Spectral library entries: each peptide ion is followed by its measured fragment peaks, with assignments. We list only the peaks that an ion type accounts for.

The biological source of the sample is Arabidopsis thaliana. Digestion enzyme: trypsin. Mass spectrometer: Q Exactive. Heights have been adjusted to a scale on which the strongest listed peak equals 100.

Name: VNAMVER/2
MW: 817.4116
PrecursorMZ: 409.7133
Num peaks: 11
72.081 100 Imm-V
102.055 9 Imm-E
175.118 17 y1
197.092 5 b2-NH3
214.119 18 b2
285.156 7 b3
403.229 18 y3
534.271 12 y4
605.309 26 y5
702.322 7 y6-NH3
719.349 19 y6
Reliability: almost certain, 99%

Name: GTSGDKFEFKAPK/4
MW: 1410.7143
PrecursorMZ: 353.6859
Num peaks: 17
102.055 8 Imm-E
117.066 5 SG-CO internal
120.081 67 Imm-F
129.102 100 y1-H2O
130.086 18 y1-NH3
131.081 24 a2
141.065 10 b2-H2O
145.061 9 SG internal
147.112 21 y1
159.076 10 b2
226.154 9 y2-H2O
244.165 37 y2
295.685 9 y5++
315.203 18 y3
418.555 9 y11+++
590.364 9 y5
719.409 6 y6
Reliability: almost certain, 99%